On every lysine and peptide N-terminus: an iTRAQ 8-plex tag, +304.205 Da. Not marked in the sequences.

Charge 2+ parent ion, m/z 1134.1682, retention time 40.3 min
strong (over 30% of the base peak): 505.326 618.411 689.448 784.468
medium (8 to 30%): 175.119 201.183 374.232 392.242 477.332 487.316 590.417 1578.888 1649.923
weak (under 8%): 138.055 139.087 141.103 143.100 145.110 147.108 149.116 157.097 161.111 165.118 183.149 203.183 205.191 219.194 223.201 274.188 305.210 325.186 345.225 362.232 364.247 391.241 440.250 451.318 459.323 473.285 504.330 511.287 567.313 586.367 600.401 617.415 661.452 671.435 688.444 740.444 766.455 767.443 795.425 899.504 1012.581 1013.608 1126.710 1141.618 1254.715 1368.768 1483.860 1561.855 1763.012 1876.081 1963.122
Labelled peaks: 175.119 is y1 +R, 274.188 is y2 +V, 345.225 is y3 +A, 473.285 is y4 +Q, 586.367 is y5 +I, 784.468 is y7 +PT, 899.504 is y8 +D, 1012.581 is y9 +I, 1141.618 is y10 +E, 1254.715 is y11 +L, 1368.768 is y12 +N, 1578.888 is y14 +PL, 1649.923 is y15 +A, 1763.012 is y16 +L, 1876.081 is y17 +L, 392.242 is b1 +S, 505.326 is b2 +L, 618.411 is b3 +L, 689.448 is b4 +A, 1126.710 is b8, 1483.860 is b11 +EID, 766.455 is y7-H2O, 767.443 is y7-NH3, 1561.855 is y14-NH3, 487.316 is b2-H2O, 600.401 is b3-H2O, 671.435 is b4-H2O, 364.247 is a1, 477.332 is a2, 590.417 is a3, 661.452 is a4, 325.186 is internal PLN, 440.250 is internal PTIQ, 511.287 is internal PTIQA, 567.313 is internal PLNLE, 305.210 is intact tag
Peptide: SLLAPLNLEIDPTIQAVR
Est. probability: 99%
Chemical formula: C95[13C]7H175N26[15N]O30; Error: +0.7 ppm; Matched intensity: 78%; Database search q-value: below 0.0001; Observed mass: 2266.322 Da; Residues whose order the peaks leave open: P5-L6, P12-T13

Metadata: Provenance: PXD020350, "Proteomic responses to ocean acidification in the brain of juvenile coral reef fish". The analysed material came from Acanthochromis polyacanthus. Conditions of this sample: material: whole brain; time: juvenile, 5 weeks old; extract: protein, tryptic peptides, SCX fractionated; mixed channels: control and elevated CO2 (short-term, long-term, inter-generational) for sensitive and tolerant parental phenotypes. The peptides come from proteins digested with trypsin. MS used: Q Exactive HF.